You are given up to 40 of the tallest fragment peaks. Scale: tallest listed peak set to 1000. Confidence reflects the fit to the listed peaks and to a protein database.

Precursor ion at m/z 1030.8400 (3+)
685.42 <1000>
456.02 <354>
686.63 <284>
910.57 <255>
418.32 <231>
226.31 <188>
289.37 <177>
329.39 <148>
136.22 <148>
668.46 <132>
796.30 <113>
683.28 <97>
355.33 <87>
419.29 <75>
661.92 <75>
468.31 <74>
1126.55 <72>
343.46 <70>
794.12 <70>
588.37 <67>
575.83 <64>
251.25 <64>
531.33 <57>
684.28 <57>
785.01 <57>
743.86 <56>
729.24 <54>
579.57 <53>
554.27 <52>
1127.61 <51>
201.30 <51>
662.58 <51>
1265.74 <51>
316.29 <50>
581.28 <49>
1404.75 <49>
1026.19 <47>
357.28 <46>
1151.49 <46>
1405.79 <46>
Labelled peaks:
  289.37 y3
  418.32 y4
  531.33 y5
  588.37 y6
  685.42 y7
  343.46 y7++
  910.57 y9
  456.02 y9++
  1126.55 y11
  1404.75 y13
  329.39 b3
  554.27 b5
  683.28 b6
  575.83 b10++
  1265.74 b11
  661.92 b12++
  668.46 y7-NH3
  785.01 b14-H2O++
  796.30 b7 or y8-NH3
  136.22 Y immonium
  419.29 y4 iso1
  1127.61 y11 iso1
  1405.79 y13 iso1
Top candidate: KAEPQELLQLDGYTVDYTDPQPGLEGGR selected as M+1
Match confidence: very likely
Mods: none
Molecular formula: C135H209N35O48
Share of listed intensity explained: 72%
From protein: Calcium-dependent secretion activator 1 (Cadps, Q80TJ1)
Location: 561-588
Taxon: Mus musculus
Stretches of unproven order: K1-E3, P4-Q5, L7-L10, Y13-V15, D16-Y17, T18-D19, P20-Q21, G26-R28

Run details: Biological source: Mus musculus. Sample conditions: material: retina; genotype: RhoP23H/WT heterozygous; health: retinitis pigmentosa model (autosomal dominant). Proteins were proteolysed with trypsin. Tandem mass spectra were obtained on Orbitrap Fusion Lumos by means of HCD fragmentation. Fragment m/z values are accurate only to about 0.5.